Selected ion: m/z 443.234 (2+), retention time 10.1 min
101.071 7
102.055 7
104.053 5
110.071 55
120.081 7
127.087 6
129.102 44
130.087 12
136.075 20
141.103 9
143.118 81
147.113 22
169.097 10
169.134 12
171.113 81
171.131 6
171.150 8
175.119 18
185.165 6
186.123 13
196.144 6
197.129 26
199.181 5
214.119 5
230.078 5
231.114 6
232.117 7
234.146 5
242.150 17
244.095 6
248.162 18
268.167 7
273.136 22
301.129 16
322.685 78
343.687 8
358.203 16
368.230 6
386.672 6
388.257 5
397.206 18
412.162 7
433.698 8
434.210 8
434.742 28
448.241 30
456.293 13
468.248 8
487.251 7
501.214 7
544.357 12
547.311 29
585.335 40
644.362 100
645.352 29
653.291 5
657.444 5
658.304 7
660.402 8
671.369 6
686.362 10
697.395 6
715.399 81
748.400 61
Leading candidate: HYEAPIR
Match confidence: 0.98
Mods: none
Elemental formula: C40H60N12O11
Intensity explained: 22%
Bond coverage: 5 of 6
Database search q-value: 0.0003
From protein: Polysulphide reductase NrfD (Celly_1858, F0RCI4)
Location: 4-10
Neutral mass: 884.453 Da
Termini: one end was not made by the enzyme
Identified fragments: [(102.055, "Imm-E"), (110.071, "Imm-H"), (136.075, "Imm-Y"), (175.119, "y1"), (273.136, "a2"), (301.129, "b2"), (368.230, "y3-NH3"), (412.162, "b3-H2O"), (456.293, "y4"), (501.214, "b4"), (585.335, "y5"), (748.400, "y6")]

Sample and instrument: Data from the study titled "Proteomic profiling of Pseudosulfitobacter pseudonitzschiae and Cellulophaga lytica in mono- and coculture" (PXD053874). Species in the dataset: Cellulophaga lytica and Pseudosulfitobacter pseudonitzschiae. Conditions of this sample: material: cells from agar colonies; medium: RMAR agar (1.2% agar). The proteins were cleaved with trypsin. Measured on Orbitrap Exploris 480 (HCD).